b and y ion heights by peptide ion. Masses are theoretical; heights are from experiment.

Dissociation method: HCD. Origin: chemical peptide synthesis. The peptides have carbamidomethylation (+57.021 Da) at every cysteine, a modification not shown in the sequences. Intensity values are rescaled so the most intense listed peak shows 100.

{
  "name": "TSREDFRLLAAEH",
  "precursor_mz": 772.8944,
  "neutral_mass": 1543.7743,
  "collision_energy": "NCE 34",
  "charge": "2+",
  "peak_list": [[156.077, 100.0, "y_1"], [189.087, 4.6, "b_2"], [285.119, 13.9, "y_2"], [345.188, 9.6, "b_3"], [356.156, 11.8, "y_3"], [427.194, 9.9, "y_4"], [446.717, 7.3, "b_7^2"], [474.231, 5.2, "b_4"], [503.259, 4.7, "b_8^2"], [540.278, 2.6, "y_5"], [559.801, 6.6, "b_9^2"], [589.258, 79.3, "b_5"], [595.320, 11.0, "b_10^2"], [630.838, 13.1, "b_11^2"], [653.362, 4.0, "y_6"], [678.855, 4.1, "y_11^2"], [695.360, 51.1, "b_12^2"], [722.371, 2.6, "y_12^2"], [736.326, 2.8, "b_6"], [809.463, 3.6, "y_7"], [892.427, 3.3, "b_7"], [956.531, 45.3, "y_8"], [1071.558, 7.7, "y_9"], [1200.601, 9.7, "y_10"]]
}

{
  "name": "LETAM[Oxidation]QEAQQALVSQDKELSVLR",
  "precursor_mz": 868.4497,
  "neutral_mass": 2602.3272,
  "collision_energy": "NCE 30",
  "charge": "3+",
  "peak_list": [[175.119, 13.2, "y_1"], [243.134, 66.8, "b_2"], [288.203, 4.6, "y_2"], [344.182, 27.2, "b_3"], [415.219, 12.6, "b_4"], [422.766, 7.2, "y_7^2"], [474.303, 12.4, "y_4"], [562.254, 11.4, "b_5"], [587.388, 10.6, "y_5"], [587.825, 47.3, "y_10^2"], [637.359, 31.7, "y_11^2"], [690.313, 10.3, "b_6"], [693.901, 17.5, "y_12^2"], [716.430, 11.1, "y_6"], [729.420, 25.5, "y_13^2"], [793.449, 28.2, "y_14^2"], [819.355, 11.3, "b_7"], [844.525, 16.5, "y_7"], [857.478, 37.5, "y_15^2"], [890.392, 4.7, "b_8"], [892.997, 99.8, "y_16^2"], [957.518, 79.9, "y_17^2"], [959.552, 14.1, "y_8"], [1021.547, 100.0, "y_18^2"], [1087.611, 16.1, "y_9"], [1095.065, 63.4, "y_19^2"], [1130.584, 32.3, "y_20^2"], [1146.510, 3.7, "b_10"], [1174.643, 62.9, "y_10"], [1181.108, 50.6, "y_21^2"], [1217.547, 7.1, "b_11"], [1273.711, 32.1, "y_11"], [1386.795, 14.7, "y_12"], [1457.832, 9.6, "y_13"], [1585.891, 4.6, "y_14"]]
}

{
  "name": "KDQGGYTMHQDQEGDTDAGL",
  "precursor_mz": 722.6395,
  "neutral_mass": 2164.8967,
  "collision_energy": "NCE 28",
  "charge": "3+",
  "peak_list": [[132.102, 42.6, "y_1"], [189.123, 71.1, "y_2"], [244.129, 2.9, "b_2"], [260.160, 12.1, "y_3"], [375.187, 3.3, "y_4"], [573.753, 3.9, "b_10^2"], [631.267, 10.5, "b_11^2"], [649.294, 8.9, "b_6"], [695.296, 24.0, "b_12^2"], [759.818, 37.0, "b_13^2"], [788.328, 17.7, "b_14^2"], [845.842, 47.2, "b_15^2"], [881.382, 4.0, "b_8"], [896.366, 14.3, "b_16^2"], [953.879, 100.0, "b_17^2"], [989.398, 46.5, "b_18^2"], [1017.908, 34.6, "b_19^2"]]
}

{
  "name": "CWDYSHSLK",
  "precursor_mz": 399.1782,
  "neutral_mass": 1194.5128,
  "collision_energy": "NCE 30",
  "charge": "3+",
  "peak_list": [[147.113, 100.0, "y_1"], [260.197, 16.2, "y_2"], [286.164, 6.9, "y_5^2"], [347.117, 4.9, "b_2"], [347.229, 24.4, "y_3"], [367.695, 17.1, "y_6^2"], [425.153, 4.4, "b_6^2"], [425.209, 19.3, "y_7^2"], [462.144, 4.3, "b_3"], [484.288, 12.8, "y_4"], [571.320, 40.3, "y_5"], [734.383, 3.9, "y_6"]]
}

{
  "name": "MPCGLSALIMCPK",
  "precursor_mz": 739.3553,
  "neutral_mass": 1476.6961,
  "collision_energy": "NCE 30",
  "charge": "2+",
  "peak_list": [[147.113, 4.7, "y_1"], [229.101, 7.3, "b_2"], [244.166, 39.9, "y_2"], [389.131, 21.3, "b_3"], [404.196, 28.1, "y_3"], [446.153, 9.1, "b_4"], [535.237, 24.8, "y_4"], [559.237, 8.7, "b_5"], [625.309, 6.5, "y_11^2"], [646.269, 2.9, "b_6"], [648.321, 22.6, "y_5"], [673.835, 100.0, "y_12^2"], [717.306, 4.8, "b_7"], [761.405, 21.5, "y_6"], [830.390, 9.2, "b_8"], [832.442, 25.1, "y_7"], [919.474, 63.0, "y_8"], [943.474, 9.9, "b_9"], [1032.558, 14.1, "y_9"], [1074.514, 2.8, "b_10"], [1089.579, 49.7, "y_10"], [1234.545, 0.8, "b_11"], [1249.610, 41.7, "y_11"], [1346.663, 10.0, "y_12"]]
}